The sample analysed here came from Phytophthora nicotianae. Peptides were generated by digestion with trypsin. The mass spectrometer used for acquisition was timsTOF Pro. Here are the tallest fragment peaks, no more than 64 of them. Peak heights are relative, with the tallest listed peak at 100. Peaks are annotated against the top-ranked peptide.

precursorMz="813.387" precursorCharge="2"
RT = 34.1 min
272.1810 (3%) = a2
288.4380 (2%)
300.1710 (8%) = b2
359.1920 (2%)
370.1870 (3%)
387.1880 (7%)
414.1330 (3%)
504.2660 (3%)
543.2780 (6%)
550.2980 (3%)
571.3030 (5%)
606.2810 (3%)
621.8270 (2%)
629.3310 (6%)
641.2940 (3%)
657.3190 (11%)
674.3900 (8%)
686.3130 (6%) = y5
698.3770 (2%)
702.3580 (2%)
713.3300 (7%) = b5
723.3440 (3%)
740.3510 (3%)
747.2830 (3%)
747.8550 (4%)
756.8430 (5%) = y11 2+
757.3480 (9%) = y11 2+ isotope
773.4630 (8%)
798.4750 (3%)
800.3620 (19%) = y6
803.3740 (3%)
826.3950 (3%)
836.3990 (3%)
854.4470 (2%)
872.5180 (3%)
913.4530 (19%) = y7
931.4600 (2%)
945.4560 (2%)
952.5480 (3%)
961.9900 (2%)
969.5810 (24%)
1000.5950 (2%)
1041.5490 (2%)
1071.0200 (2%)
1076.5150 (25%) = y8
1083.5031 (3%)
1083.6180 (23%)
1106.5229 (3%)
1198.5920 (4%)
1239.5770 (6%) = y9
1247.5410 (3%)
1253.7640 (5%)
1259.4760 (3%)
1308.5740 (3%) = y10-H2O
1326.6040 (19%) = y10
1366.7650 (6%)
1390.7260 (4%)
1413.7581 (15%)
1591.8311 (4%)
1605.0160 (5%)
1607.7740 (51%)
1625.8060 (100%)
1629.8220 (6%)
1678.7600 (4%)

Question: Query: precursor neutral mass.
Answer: In daltons, 1624.759, from (m/z − 1.00728) × 2.

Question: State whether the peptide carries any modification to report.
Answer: None to report.

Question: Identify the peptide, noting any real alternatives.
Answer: LWSYYLNDYNFK (very strong, 99%)

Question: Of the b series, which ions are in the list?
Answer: b2 and b5.

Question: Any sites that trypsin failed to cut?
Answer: None were missed.

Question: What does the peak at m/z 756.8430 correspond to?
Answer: For m/z 756.8430, the assignment is y11 2+: the last 11 residues (WSYYLNDYNFK), charge 2+.